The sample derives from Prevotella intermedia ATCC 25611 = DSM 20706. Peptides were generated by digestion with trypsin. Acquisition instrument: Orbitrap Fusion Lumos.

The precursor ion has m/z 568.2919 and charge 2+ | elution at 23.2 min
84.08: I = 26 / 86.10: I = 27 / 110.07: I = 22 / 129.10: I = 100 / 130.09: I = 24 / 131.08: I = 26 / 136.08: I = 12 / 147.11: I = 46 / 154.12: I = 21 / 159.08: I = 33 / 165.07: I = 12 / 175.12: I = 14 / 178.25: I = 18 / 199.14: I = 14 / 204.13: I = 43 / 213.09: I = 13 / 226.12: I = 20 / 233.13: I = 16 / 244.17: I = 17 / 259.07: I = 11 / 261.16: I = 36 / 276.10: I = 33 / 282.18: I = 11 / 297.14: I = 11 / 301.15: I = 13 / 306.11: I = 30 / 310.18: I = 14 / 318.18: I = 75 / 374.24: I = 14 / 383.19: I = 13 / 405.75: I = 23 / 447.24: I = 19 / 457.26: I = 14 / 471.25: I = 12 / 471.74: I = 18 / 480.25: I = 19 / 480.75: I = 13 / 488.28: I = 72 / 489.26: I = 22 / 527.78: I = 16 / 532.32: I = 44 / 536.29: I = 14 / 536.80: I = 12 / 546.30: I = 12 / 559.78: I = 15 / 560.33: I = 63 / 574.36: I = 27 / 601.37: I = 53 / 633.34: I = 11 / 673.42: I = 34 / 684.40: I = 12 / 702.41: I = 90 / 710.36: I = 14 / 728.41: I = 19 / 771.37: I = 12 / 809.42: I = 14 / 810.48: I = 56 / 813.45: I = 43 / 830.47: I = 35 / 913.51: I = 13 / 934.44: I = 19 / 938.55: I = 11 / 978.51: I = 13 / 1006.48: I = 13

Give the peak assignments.
147.11: y1, 204.13: y2, 318.18: y3, 488.28: y5, 601.37: y6, 702.41: y7, 830.47: y8, 489.26: y9^2, 159.08: b2, 306.11: b3, 129.10: y1-H2O, 130.09: y1-NH3, 301.15: y3-NH3, 471.25: y5-NH3, 684.40: y7-H2O, 813.45: y8-NH3, 913.51: y9-CH4SO, 457.26: y9-CH4SO^2, 480.25: y9-H2O^2, 480.75: y9-NH3^2, 131.08: a2, 559.78: precursor-NH3^2, 276.10: M(+15.99)Q internal, 84.08: K-NH3 immonium, 86.10: L/I immonium

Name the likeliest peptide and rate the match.
SAM(+15.99)QTLGINGK (0.99)

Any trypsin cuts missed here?
No site was missed.

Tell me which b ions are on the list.
b2 and b3.

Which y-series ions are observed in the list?
y1, y2, y3, y5, y6, y7, y8 and y9.

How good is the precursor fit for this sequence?
Taking 568.2924 as the calculated m/z, the error equals -0.9 ppm.